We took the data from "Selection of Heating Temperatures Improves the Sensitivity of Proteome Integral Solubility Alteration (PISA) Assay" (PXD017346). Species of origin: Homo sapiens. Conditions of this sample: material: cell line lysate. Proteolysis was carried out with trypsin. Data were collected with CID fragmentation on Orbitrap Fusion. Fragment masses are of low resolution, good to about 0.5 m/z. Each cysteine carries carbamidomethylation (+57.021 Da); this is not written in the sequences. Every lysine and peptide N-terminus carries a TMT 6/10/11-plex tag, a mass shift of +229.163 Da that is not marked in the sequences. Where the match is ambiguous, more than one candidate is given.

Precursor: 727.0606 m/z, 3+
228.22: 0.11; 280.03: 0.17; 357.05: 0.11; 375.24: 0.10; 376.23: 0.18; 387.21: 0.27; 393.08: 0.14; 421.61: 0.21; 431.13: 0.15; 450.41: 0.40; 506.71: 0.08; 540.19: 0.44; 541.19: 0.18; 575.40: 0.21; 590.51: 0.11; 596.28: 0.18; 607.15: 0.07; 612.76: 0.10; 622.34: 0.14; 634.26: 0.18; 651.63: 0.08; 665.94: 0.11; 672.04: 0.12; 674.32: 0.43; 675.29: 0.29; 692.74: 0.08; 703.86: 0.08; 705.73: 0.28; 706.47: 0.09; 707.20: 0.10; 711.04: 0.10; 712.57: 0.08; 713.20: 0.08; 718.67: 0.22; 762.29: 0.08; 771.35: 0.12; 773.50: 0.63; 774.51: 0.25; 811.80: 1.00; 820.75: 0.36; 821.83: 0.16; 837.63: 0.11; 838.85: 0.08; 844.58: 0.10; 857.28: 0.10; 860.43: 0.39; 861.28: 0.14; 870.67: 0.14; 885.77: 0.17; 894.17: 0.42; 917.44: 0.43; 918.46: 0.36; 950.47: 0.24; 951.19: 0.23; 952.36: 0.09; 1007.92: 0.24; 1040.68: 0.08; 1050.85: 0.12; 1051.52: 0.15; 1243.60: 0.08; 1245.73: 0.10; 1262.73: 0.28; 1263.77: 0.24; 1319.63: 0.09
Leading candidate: LMTVVSGPDPVNTVFLNF
ID confidence: 99%
Modified residues: only the fixed ones; Chemical formula: C98[13C]4H160N21[15N]O28S; Calculated monoisotopic mass: 2178.1598 Da; Cleavages seen: 9 of 17; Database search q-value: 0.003; Observed mass: 2178.160 Da
Assignments:
280.03 → y2
393.08 → y3
540.19 → y4
1319.63 → y12
575.40 → b3
674.32 → b4
773.50 → b5
860.43 → b6
917.44 → b7
771.35 → b13²⁺
820.75 → b14²⁺
894.17 → b15²⁺
950.47 → b16²⁺
541.19 → y4 M+1
774.51 → b5 M+1
861.28 → b6 M+1